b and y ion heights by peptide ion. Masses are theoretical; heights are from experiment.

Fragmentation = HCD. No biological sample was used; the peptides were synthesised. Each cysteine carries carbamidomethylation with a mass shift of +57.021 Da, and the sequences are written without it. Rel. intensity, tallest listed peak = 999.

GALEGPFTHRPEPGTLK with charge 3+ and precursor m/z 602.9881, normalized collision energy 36
m/z 129.0659 intensité 165 (b2)
m/z 147.1128 intensité 436 (y1)
m/z 242.1499 intensité 246 (b3)
m/z 260.1969 intensité 207 (y2)
m/z 515.3188 intensité 345 (y5)
m/z 568.3146 intensité 103 (y10(2+))
m/z 641.8488 intensité 171 (y11(2+))
m/z 690.3751 intensité 267 (y12(2+))
m/z 718.8859 intensité 999 (y13(2+))
m/z 774.3837 intensité 191 (b15(2+))
m/z 783.4072 intensité 402 (y14(2+))
m/z 897.5153 intensité 111 (y8)
m/z 1034.5741 intensité 116 (y9)
m/z 1135.6218 intensité 167 (y10)
m/z 1282.6902 intensité 120 (y11)

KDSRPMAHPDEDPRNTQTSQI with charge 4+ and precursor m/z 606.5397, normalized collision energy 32
m/z 132.1019 intensité 286 (y1)
m/z 244.1292 intensité 59 (b2)
m/z 244.1348 intensité 59 (b4(2+))
m/z 260.1605 intensité 62 (y2)
m/z 347.1925 intensité 13 (y3)
m/z 379.1819 intensité 11 (b10(3+))
m/z 393.7000 intensité 6 (b7(2+))
m/z 422.1961 intensité 7 (b11(3+))
m/z 448.2402 intensité 186 (y4)
m/z 460.5385 intensité 42 (b12(3+))
m/z 462.2294 intensité 320 (b8(2+))
m/z 487.2623 intensité 25 (b4)
m/z 510.7558 intensité 26 (b9(2+))
m/z 522.7753 intensité 12 (y9(2+))
m/z 568.2693 intensité 85 (b10(2+))
m/z 582.9374 intensité 9 (b15(3+))
m/z 616.6199 intensité 40 (b16(3+))
m/z 632.7906 intensité 34 (b11(2+))
m/z 659.3062 intensité 258 (b17(3+))
m/z 690.3041 intensité 999 (b12(2+))
m/z 692.9887 intensité 275 (b18(3+))
m/z 702.3235 intensité 12 (y12(2+))
m/z 715.3556 intensité 11 (b6)
m/z 721.9994 intensité 220 (b19(3+))
m/z 764.6856 intensité 96 (b20(3+))
m/z 765.6855 intensité 31 (y20(3+))
m/z 786.3927 intensité 50 (b7)
m/z 923.4516 intensité 186 (b8)
m/z 988.4556 intensité 24 (b17(2+))
m/z 1082.4955 intensité 11 (b19(2+))
m/z 1379.6008 intensité 10 (b12)

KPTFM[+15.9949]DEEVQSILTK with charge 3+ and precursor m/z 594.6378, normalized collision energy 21
m/z 147.1128 intensité 80 (y1)
m/z 226.1550 intensité 60 (b2)
m/z 248.1605 intensité 144 (y2)
m/z 281.1840 intensité 8 (y5(2+))
m/z 311.1569 intensité 16 (b5(2+))
m/z 327.2027 intensité 23 (b3)
m/z 345.2133 intensité 167 (y6(2+))
m/z 361.2445 intensité 157 (y3)
m/z 368.6703 intensité 48 (b6(2+))
m/z 394.7475 intensité 277 (y7(2+))
m/z 433.1917 intensité 240 (b7(2+))
m/z 459.2687 intensité 25 (y8(2+))
m/z 474.2711 intensité 30 (b4)
m/z 474.3286 intensité 86 (y4)
m/z 497.7130 intensité 502 (b8(2+))
m/z 523.7900 intensité 16 (y9(2+))
m/z 547.2471 intensité 355 (b9(2+))
m/z 561.3607 intensité 568 (y5)
m/z 581.3035 intensité 8 (y10(2+))
m/z 611.2764 intensité 182 (b10(2+))
m/z 621.3065 intensité 60 (b5)
m/z 654.7925 intensité 86 (b11(2+))
m/z 689.4192 intensité 999 (y6)
m/z 711.3345 intensité 43 (b12(2+))
m/z 736.3334 intensité 84 (b6)
m/z 767.8765 intensité 44 (b13(2+))
m/z 778.8793 intensité 15 (y13(2+))
m/z 788.4876 intensité 318 (y7)
m/z 818.4004 intensité 45 (b14(2+))
m/z 827.4056 intensité 13 (y14(2+))
m/z 865.3760 intensité 123 (b7)
m/z 917.5302 intensité 185 (y8)
m/z 994.4186 intensité 473 (b8)
m/z 1046.5729 intensité 7 (y9)
m/z 1093.4871 intensité 122 (b9)
m/z 1161.5997 intensité 9 (y10)

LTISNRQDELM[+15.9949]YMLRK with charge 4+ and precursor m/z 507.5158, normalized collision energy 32
m/z 147.1128 intensité 138 (y1)
m/z 215.1390 intensité 804 (b2)
m/z 303.2139 intensité 44 (y2)
m/z 355.7045 intensité 83 (y5(2+))
m/z 416.2980 intensité 200 (y3)
m/z 429.2222 intensité 171 (y6(2+))
m/z 464.7460 intensité 89 (b8(2+))
m/z 485.7643 intensité 98 (y7(2+))
m/z 529.2673 intensité 33 (b9(2+))
m/z 547.3384 intensité 342 (y4)
m/z 550.2856 intensité 31 (y8(2+))
m/z 567.2800 intensité 314 (y13(3+))
m/z 604.9747 intensité 510 (y14(3+))
m/z 638.6572 intensité 299 (y15(3+))
m/z 710.4018 intensité 662 (y5)
m/z 749.8789 intensité 33 (y11(2+))
m/z 806.9003 intensité 86 (y12(2+))
m/z 850.4164 intensité 999 (y13(2+))
m/z 857.4372 intensité 220 (y6)
m/z 906.9584 intensité 33 (y14(2+))
m/z 957.4822 intensité 51 (y15(2+))
m/z 970.5212 intensité 47 (y7)
m/z 1057.5272 intensité 71 (b9)

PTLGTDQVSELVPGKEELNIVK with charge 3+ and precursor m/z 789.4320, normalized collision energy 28
m/z 147.1128 intensité 148 (y1)
m/z 199.1077 intensité 315 (b2)
m/z 246.1812 intensité 83 (y2)
m/z 312.1918 intensité 65 (b3)
m/z 369.2133 intensité 55 (b4)
m/z 470.2609 intensité 73 (b5)
m/z 563.8270 intensité 999 (y10(2+))
m/z 585.2878 intensité 80 (b6)
m/z 613.3611 intensité 132 (y11(2+))
m/z 812.4149 intensité 131 (b8)
m/z 826.4305 intensité 68 (b16(2+))
m/z 891.5040 intensité 73 (y16(2+))
m/z 899.4469 intensité 78 (b9)
m/z 947.4938 intensité 84 (b18(2+))
m/z 949.0175 intensité 91 (y17(2+))
m/z 999.5413 intensité 145 (y18(2+))
m/z 1028.0520 intensité 415 (y19(2+))
m/z 1084.5941 intensité 345 (y20(2+))
m/z 1126.6466 intensité 906 (y10)
m/z 1135.1179 intensité 153 (y21(2+))
m/z 1141.5735 intensité 199 (b11)
m/z 1240.6420 intensité 168 (b12)

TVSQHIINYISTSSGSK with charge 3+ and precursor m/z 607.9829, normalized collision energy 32
m/z 147.1128 intensité 81 (y1)
m/z 201.1234 intensité 234 (b2)
m/z 234.1448 intensité 78 (y2)
m/z 291.1663 intensité 85 (y3)
m/z 378.1983 intensité 83 (y4)
m/z 465.2303 intensité 142 (y5)
m/z 465.2324 intensité 142 (y9(2+))
m/z 528.7773 intensité 96 (b9(2+))
m/z 553.2729 intensité 111 (b5)
m/z 566.2780 intensité 287 (y6)
m/z 653.3101 intensité 999 (y7)
m/z 666.3569 intensité 145 (b6)
m/z 703.8674 intensité 78 (y13(2+))
m/z 766.3912 intensité 251 (b14(2+))
m/z 766.3941 intensité 251 (y8)
m/z 779.4410 intensité 99 (b7)
m/z 811.4127 intensité 118 (y15(2+))
m/z 893.4839 intensité 302 (b8)
m/z 1043.5004 intensité 98 (y10)
m/z 1056.5472 intensité 246 (b9)
m/z 1156.5845 intensité 136 (y11)
m/z 1269.6685 intensité 32 (y12)

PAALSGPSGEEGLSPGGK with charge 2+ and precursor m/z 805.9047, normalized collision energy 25
m/z 147.1128 intensité 49 (y1)
m/z 169.0972 intensité 303 (b2)
m/z 204.1343 intensité 52 (y2)
m/z 240.1343 intensité 999 (b3)
m/z 261.1557 intensité 54 (y3)
m/z 353.2183 intensité 536 (b4)
m/z 358.2085 intensité 999 (y4)
m/z 440.2504 intensité 430 (b5)
m/z 445.2405 intensité 475 (y5)
m/z 497.2718 intensité 183 (b6)
m/z 557.7724 intensité 37 (y12(2+))
m/z 558.3246 intensité 22 (y6)
m/z 586.2831 intensité 53 (y13(2+))
m/z 615.3461 intensité 131 (y7)
m/z 629.7991 intensité 75 (y14(2+))
m/z 681.3566 intensité 52 (b8)
m/z 686.3412 intensité 81 (y15(2+))
m/z 721.8597 intensité 94 (y16(2+))
m/z 744.3887 intensité 119 (y8)
m/z 757.3783 intensité 50 (y17(2+))
m/z 867.4207 intensité 51 (b10)
m/z 930.4527 intensité 104 (y10)
m/z 996.4633 intensité 71 (b11)
m/z 1017.4847 intensité 43 (y11)
m/z 1053.4847 intensité 36 (b12)
m/z 1114.5375 intensité 435 (y12)
m/z 1166.5688 intensité 109 (b13)
m/z 1171.5590 intensité 549 (y13)
m/z 1253.6008 intensité 187 (b14)
m/z 1258.5909 intensité 674 (y14)
m/z 1371.6750 intensité 134 (y15)
m/z 1442.7122 intensité 81 (y16)

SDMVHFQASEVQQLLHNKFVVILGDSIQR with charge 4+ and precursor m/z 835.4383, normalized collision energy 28
m/z 175.1190 intensité 81 (y1)
m/z 203.0663 intensité 23 (b2)
m/z 303.1775 intensité 28 (y2)
m/z 334.1067 intensité 72 (b3)
m/z 394.7167 intensité 31 (y7(2+))
m/z 416.2616 intensité 20 (y3)
m/z 433.1751 intensité 17 (b4)
m/z 503.2936 intensité 216 (y4)
m/z 566.7401 intensité 40 (b10(2+))
m/z 570.2341 intensité 58 (b5)
m/z 616.2742 intensité 30 (b11(2+))
m/z 618.3206 intensité 149 (y5)
m/z 675.3420 intensité 999 (y6)
m/z 680.3035 intensité 31 (b12(2+))
m/z 717.3025 intensité 41 (b6)
m/z 744.3328 intensité 69 (b13(2+))
m/z 747.3688 intensité 81 (b19(3+))
m/z 780.3915 intensité 80 (b20(3+))
m/z 788.4261 intensité 632 (y7)
m/z 800.8748 intensité 39 (b14(2+))
m/z 813.4144 intensité 98 (b21(3+))
m/z 845.3610 intensité 48 (b7)
m/z 851.1091 intensité 54 (b22(3+))
m/z 870.0018 intensité 40 (y15(2+))
m/z 888.8037 intensité 22 (b23(3+))
m/z 901.5101 intensité 317 (y8)
m/z 916.3982 intensité 47 (b8)
m/z 925.9464 intensité 23 (b16(2+))
m/z 969.5260 intensité 26 (y25(3+))
m/z 982.9678 intensité 19 (b17(2+))
m/z 1000.5786 intensité 182 (y9)
m/z 1002.5488 intensité 35 (y26(3+))
m/z 1047.0153 intensité 63 (b18(2+))
m/z 1084.5713 intensité 18 (y28(3+))
m/z 1099.6470 intensité 54 (y10)
m/z 1120.5494 intensité 46 (b19(2+))
m/z 1132.4728 intensité 76 (b10)
m/z 1170.0837 intensité 53 (b20(2+))
m/z 1219.6179 intensité 52 (b21(2+))
m/z 1231.5413 intensité 53 (b11)
m/z 1276.1599 intensité 19 (b22(2+))
m/z 1359.5997 intensité 24 (b12)

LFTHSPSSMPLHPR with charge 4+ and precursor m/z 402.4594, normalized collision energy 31
m/z 175.1190 intensité 72 (y1)
m/z 205.1190 intensité 87 (y3(2+))
m/z 261.1598 intensité 12 (b2)
m/z 272.1717 intensité 299 (y2)
m/z 310.1874 intensité 402 (y5(2+))
m/z 341.1798 intensité 11 (y9(3+))
m/z 375.7076 intensité 11 (y6(2+))
m/z 409.2306 intensité 318 (y3)
m/z 415.8767 intensité 35 (y11(3+))
m/z 449.5593 intensité 14 (y12(3+))
m/z 462.7396 intensité 14 (y8(2+))
m/z 511.2660 intensité 79 (y9(2+))
m/z 522.3147 intensité 181 (y4)
m/z 554.7820 intensité 52 (y10(2+))
m/z 619.3674 intensité 999 (y5)
m/z 750.4080 intensité 80 (y6)
m/z 837.4399 intensité 77 (y7)
m/z 924.4720 intensité 67 (y8)
m/z 1021.5248 intensité 15 (y9)

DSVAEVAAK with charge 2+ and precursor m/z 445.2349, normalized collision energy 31
m/z 147.1128 intensité 65 (y1)
m/z 203.0663 intensité 199 (b2)
m/z 218.1499 intensité 58 (y2)
m/z 289.1870 intensité 71 (y3)
m/z 294.6712 intensité 10 (y6(2+))
m/z 302.1347 intensité 61 (b3)
m/z 344.2054 intensité 92 (y7(2+))
m/z 373.1718 intensité 21 (b4)
m/z 388.2554 intensité 92 (y4)
m/z 517.2980 intensité 219 (y5)
m/z 588.3351 intensité 999 (y6)
m/z 687.4036 intensité 320 (y7)

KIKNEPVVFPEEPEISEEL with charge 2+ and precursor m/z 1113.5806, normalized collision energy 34
m/z 132.1019 intensité 181 (y1)
m/z 242.1863 intensité 102 (b2)
m/z 261.1445 intensité 167 (y2)
m/z 370.2813 intensité 127 (b3)
m/z 390.1871 intensité 52 (y3)
m/z 477.2191 intensité 102 (y4)
m/z 484.3242 intensité 58 (b4)
m/z 576.8424 intensité 29 (b10(2+))
m/z 590.3032 intensité 82 (y5)
m/z 613.3668 intensité 423 (b5)
m/z 641.3637 intensité 56 (b11(2+))
m/z 705.8850 intensité 143 (b12(2+))
m/z 710.4196 intensité 57 (b6)
m/z 754.4114 intensité 61 (b13(2+))
m/z 809.4880 intensité 306 (b7)
m/z 816.3986 intensité 567 (y7)
m/z 818.9327 intensité 161 (b14(2+))
m/z 875.4747 intensité 109 (b15(2+))
m/z 908.5564 intensité 697 (b8)
m/z 918.9907 intensité 26 (b16(2+))
m/z 945.4412 intensité 39 (y8)
m/z 983.5120 intensité 39 (b17(2+))
m/z 1048.0333 intensité 26 (b18(2+))
m/z 1055.6248 intensité 999 (b9)
m/z 1152.6776 intensité 20 (b10)
m/z 1171.5365 intensité 236 (y10)
m/z 1281.7201 intensité 86 (b11)
m/z 1318.6049 intensité 73 (y11)
m/z 1410.7627 intensité 141 (b12)

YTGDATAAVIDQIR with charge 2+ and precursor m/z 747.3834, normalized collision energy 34
m/z 175.1190 intensité 269 (y1)
m/z 265.1183 intensité 444 (b2)
m/z 288.2030 intensité 75 (y2)
m/z 322.1397 intensité 42 (b3)
m/z 416.2616 intensité 720 (y3)
m/z 437.1667 intensité 210 (b4)
m/z 508.2038 intensité 67 (b5)
m/z 531.2885 intensité 315 (y4)
m/z 609.2515 intensité 28 (b6)
m/z 644.3726 intensité 612 (y5)
m/z 680.2886 intensité 26 (b7)
m/z 743.4410 intensité 662 (y6)
m/z 751.3257 intensité 21 (b8)
m/z 814.4781 intensité 999 (y7)
m/z 885.5153 intensité 947 (y8)
m/z 986.5629 intensité 834 (y9)
m/z 1057.6000 intensité 416 (y10)
m/z 1172.6270 intensité 140 (y11)
m/z 1229.6484 intensité 611 (y12)
m/z 1330.6962 intensité 95 (y13)

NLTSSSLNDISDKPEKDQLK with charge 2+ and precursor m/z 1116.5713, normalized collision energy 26
m/z 228.1343 intensité 265 (b2)
m/z 329.1819 intensité 123 (b3)
m/z 388.2554 intensité 260 (y3)
m/z 503.2824 intensité 211 (y4)
m/z 631.3774 intensité 293 (y5)
m/z 703.3621 intensité 106 (b7)
m/z 817.4050 intensité 100 (b8)
m/z 857.4727 intensité 999 (y7)
m/z 865.4520 intensité 110 (y15(2+))
m/z 908.9680 intensité 278 (y16(2+))
m/z 932.4319 intensité 470 (b9)
m/z 952.4840 intensité 213 (y17(2+))
m/z 985.5677 intensité 947 (y8)
m/z 986.9766 intensité 207 (b18(2+))
m/z 1003.0078 intensité 827 (y18(2+))
m/z 1043.5186 intensité 574 (b19(2+))
m/z 1045.5160 intensité 331 (b10)
m/z 1059.5499 intensité 162 (y19(2+))
m/z 1187.6266 intensité 602 (y10)
m/z 1247.5750 intensité 420 (b12)
m/z 1300.7107 intensité 516 (y11)
m/z 1375.6699 intensité 144 (b13)
m/z 1415.7377 intensité 103 (y12)
m/z 1529.7805 intensité 303 (y13)
m/z 1642.8646 intensité 111 (y14)
m/z 1729.8602 intensité 188 (b16)
m/z 1729.8967 intensité 188 (y15)
m/z 1844.8872 intensité 223 (b17)

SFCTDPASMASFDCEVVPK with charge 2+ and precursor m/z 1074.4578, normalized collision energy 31
m/z 147.1128 intensité 118 (y1)
m/z 235.1077 intensité 287 (b2)
m/z 244.1656 intensité 999 (y2)
m/z 343.2340 intensité 284 (y3)
m/z 395.1384 intensité 396 (b3)
m/z 442.3024 intensité 37 (y4)
m/z 496.1860 intensité 29 (b4)
m/z 611.2130 intensité 198 (b5)
m/z 731.3756 intensité 205 (y6)
m/z 769.3549 intensité 207 (y14(2+))
m/z 779.3029 intensité 151 (b7)
m/z 846.4026 intensité 113 (y7)
m/z 866.3349 intensité 85 (b8)
m/z 993.4710 intensité 128 (y8)
m/z 997.3754 intensité 79 (b9)
m/z 1068.4125 intensité 106 (b10)
m/z 1080.5031 intensité 312 (y9)
m/z 1151.5402 intensité 394 (y10)
m/z 1282.5806 intensité 193 (y11)
m/z 1369.6127 intensité 198 (y12)
m/z 1440.6498 intensité 34 (y13)
m/z 1537.7025 intensité 502 (y14)
m/z 1652.7295 intensité 30 (y15)